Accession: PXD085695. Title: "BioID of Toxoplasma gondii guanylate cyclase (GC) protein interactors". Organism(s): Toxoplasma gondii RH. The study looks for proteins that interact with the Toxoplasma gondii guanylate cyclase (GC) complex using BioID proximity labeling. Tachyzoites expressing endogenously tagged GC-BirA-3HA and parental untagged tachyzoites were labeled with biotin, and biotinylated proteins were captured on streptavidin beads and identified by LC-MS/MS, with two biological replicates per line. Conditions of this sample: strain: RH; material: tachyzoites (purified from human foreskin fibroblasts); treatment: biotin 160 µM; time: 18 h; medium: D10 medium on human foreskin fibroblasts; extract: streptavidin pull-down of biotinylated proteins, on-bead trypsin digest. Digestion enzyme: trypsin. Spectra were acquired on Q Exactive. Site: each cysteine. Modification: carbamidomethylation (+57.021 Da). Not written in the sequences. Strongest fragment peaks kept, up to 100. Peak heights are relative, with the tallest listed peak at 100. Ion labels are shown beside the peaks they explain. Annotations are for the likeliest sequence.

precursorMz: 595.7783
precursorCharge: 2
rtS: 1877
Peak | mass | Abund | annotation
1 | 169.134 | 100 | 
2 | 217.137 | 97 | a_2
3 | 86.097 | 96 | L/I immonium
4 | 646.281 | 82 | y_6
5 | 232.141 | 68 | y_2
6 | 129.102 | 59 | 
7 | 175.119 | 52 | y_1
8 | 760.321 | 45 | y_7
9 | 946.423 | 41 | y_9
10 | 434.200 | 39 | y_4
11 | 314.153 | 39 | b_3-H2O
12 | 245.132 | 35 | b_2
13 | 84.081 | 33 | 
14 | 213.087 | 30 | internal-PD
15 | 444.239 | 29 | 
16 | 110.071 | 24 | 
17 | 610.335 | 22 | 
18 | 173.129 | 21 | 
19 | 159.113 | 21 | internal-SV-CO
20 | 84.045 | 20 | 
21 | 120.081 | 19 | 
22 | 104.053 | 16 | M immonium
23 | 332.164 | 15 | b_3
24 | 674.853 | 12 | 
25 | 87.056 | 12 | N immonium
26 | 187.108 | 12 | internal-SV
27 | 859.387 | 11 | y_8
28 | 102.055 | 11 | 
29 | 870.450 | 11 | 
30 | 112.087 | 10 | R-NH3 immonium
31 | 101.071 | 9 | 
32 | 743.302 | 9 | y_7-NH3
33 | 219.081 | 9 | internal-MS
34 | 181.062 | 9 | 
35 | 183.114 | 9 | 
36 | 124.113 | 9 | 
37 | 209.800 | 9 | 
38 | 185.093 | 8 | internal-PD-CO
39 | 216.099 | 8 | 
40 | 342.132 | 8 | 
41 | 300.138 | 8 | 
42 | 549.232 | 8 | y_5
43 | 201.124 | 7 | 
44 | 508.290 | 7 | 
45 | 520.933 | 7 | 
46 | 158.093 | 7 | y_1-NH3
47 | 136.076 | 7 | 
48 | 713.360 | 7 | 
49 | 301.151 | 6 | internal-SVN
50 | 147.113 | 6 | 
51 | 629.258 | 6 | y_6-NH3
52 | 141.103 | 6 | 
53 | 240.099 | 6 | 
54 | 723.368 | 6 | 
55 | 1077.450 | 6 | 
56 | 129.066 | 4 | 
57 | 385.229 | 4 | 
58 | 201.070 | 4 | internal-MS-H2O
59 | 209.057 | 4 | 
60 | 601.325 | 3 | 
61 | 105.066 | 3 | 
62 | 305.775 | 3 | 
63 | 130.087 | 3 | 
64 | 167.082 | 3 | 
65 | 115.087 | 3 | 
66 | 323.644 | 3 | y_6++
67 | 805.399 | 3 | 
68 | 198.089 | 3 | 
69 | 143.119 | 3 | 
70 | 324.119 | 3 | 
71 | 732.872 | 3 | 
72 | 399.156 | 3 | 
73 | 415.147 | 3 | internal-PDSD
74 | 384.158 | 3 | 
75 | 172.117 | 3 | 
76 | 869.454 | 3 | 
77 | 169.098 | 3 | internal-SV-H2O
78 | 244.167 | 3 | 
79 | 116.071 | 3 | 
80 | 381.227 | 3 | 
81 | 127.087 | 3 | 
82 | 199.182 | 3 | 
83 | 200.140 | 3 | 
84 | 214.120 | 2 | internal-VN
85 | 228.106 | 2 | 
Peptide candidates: {"IMSVNPDSDGR": 0.99}
Calculated monoisotopic mass: 1189.5397 Da; Backbone bonds with an ion: 8 of 10; Protein: protein disulfide-isomerase (BN1205_064730, B9PM19); Protein's organism: Toxoplasma gondii; Neutral mass: 1189.542 Da; Order not shown by the fragments: I1-M2, S8-D9